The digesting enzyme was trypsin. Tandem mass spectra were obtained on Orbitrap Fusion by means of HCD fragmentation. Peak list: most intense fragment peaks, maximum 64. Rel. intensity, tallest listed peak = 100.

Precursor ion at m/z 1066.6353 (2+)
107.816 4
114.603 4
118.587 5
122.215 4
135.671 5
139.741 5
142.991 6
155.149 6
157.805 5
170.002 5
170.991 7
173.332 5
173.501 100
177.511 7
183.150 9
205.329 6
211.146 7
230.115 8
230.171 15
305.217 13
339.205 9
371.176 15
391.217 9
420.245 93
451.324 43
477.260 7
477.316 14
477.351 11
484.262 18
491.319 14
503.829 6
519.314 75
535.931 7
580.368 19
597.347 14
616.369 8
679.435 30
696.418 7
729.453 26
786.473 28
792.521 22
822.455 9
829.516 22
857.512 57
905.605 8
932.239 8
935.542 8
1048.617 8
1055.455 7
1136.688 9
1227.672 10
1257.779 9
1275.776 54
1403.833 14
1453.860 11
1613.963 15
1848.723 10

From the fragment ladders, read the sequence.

The precursor, m/z 1066.6353 with charge state 2+, has neutral mass 2131.256 Da.

y ladder (C-terminus first), start = water + proton (19.018):
y1 451.324: +432.306 = K(+304.21)
y2 580.368: +129.044 = E
y3 679.435: +99.067 = V
y4 792.521: +113.086 = L/I
y5 905.605: +113.084 = L/I
y? 1275.776: +370.171 = a stretch of undetermined residues
y? 1403.833: +128.057 = a gap that fits Q, or A + G (order open)
y? 1613.963: +210.130 = a gap that fits L/I + P (order open)
End of the y ladder to MH+: 518.30 = a gap that fits D + V, after taking off the terminal +304.21 (order open)

b series, N-terminal end first, starting from the mass of a proton (1.007):
b1 420.245: +419.238 = D with the terminal +304.21
b2 519.314: +99.069 = V
b3 616.369: +97.055 = P
b4 729.453: +113.084 = L/I
b5 786.473: +57.020 = G
b6 857.512: +71.039 = A
b? 1227.672: +370.160 = a stretch of undetermined residues
b? 1453.860: +226.188 = tentatively L/I + L/I
Beyond the last b ion, up to the whole peptide (MH+, less water): 660.39 = a stretch of undetermined residues

What the steps support is [TMTpro]-DVPLGA[gap 370.160]LLVEK[TMTpro]; they leave the rest open. L stands for leucine or isoleucine, which have the same mass.

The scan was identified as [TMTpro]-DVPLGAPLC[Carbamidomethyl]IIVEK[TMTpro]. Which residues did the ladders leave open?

PLC[Carbamidomethyl] weighs 370.167, for the gap of 370.160.
The whole peptide comes to 2131.257 Da, against 2131.256 measured.

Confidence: firm, 99%
Fragment assignments: 183.15 (int PL-CO) | 211.15 (int PL) | 305.22 (whole tag) | 339.21 (int PLGA) | 371.18 (int PLC[Carbamidomethyl]) | 420.25 (b1+) | 451.32 (y1+) | 484.26 (int PLC[Carbamidomethyl]I) | 491.32 (a2+) | 519.31 (b2+) | 580.37 (y2+) | 597.35 (int PLC[Carbamidomethyl]II) | 616.37 (b3+) | 679.44 (y3+) | 696.42 (int PLC[Carbamidomethyl]IIV) | 729.45 (b4+) | 786.47 (b5+) | 792.52 (y4+) | 829.52 (a6+) | 857.51 (b6+) | 905.61 (y5+) | 1048.62 (y6-NH3+) | 1227.67 (b9+) | 1275.78 (y8+) | 1403.83 (y10+) | 1453.86 (b11+) | 1613.96 (y12+)